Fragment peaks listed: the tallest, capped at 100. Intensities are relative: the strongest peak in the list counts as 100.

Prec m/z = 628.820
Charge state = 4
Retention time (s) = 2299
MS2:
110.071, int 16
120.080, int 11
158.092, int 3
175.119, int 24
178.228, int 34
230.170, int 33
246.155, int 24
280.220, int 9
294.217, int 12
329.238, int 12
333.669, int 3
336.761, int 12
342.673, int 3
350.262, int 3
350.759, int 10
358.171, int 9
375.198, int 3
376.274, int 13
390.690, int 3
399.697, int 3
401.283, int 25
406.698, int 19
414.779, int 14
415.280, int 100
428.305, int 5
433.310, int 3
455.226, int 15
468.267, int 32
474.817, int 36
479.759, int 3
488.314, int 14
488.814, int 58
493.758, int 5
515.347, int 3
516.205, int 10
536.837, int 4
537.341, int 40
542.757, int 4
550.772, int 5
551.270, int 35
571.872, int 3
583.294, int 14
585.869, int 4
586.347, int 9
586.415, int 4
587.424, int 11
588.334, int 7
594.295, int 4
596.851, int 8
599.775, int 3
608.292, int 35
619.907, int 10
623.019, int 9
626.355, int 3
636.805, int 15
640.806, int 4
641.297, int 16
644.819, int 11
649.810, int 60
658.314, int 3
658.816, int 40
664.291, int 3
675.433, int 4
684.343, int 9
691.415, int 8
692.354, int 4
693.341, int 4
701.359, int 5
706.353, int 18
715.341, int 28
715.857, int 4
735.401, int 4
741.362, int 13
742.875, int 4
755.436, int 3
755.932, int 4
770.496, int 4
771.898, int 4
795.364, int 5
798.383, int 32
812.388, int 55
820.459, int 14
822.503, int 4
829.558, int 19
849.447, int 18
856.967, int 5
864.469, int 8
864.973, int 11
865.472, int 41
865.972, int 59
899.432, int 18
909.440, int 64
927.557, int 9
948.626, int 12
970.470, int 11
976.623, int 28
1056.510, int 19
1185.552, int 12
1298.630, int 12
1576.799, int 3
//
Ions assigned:
175.119  y1 +R
468.267  y4 +GHV
583.294  y5 +D
684.343  y6 +T
342.673  y6^2
741.362  y7 +G
798.383  y8 +G
399.697  y8^2
899.432  y9 +T
970.470  y10 +A
329.238  b1 +(+229.16)-V
428.305  b2 +V
588.334  b3 +C(+57.02)
735.401  b4 +F
849.447  b5 +N
493.758  b6^2 +H
551.270  b7^2 +D
608.292  b8^2 +N
658.816  b9^2 +T
771.898  b11^2 +LL
158.092  y1-NH3
333.669  y6-H2O^2
390.690  y8-H2O^2
542.757  b7-NH3^2
599.775  b8-NH3^2
649.810  b9-H2O^2
706.353  b10-H2O^2
110.071  immonium H
120.080  immonium F
230.170  whole tag
Candidates, best first: {"(+229.16)-VVC(+57.02)FNHDNTLLATGGTDGHVR": "99%"}
Molecular formula: C104[13C]4H171N32[15N]O34S
Calculated mass: 2511.2491 Da
Share of listed intensity explained: 31%
Bonds covered: 17 of 20
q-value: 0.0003
Neutral mass: 2511.251 Da
Residues whose order the peaks leave open: G18-V20
Another precursor seems to contribute: (+229.16)-K(+229.16)IEFPPPNEEAR, 3+, precursor 629.02. Ions: y2 246.155, y3 375.198, y7 812.388, b3 829.558, y8 909.440, b4 976.623, y9 1056.510, y10 1185.552, y11 1298.630

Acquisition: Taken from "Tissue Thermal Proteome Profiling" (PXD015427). The analysed material came from Rattus norvegicus. Enzyme: trypsin. Acquisition: HCD on Q Exactive.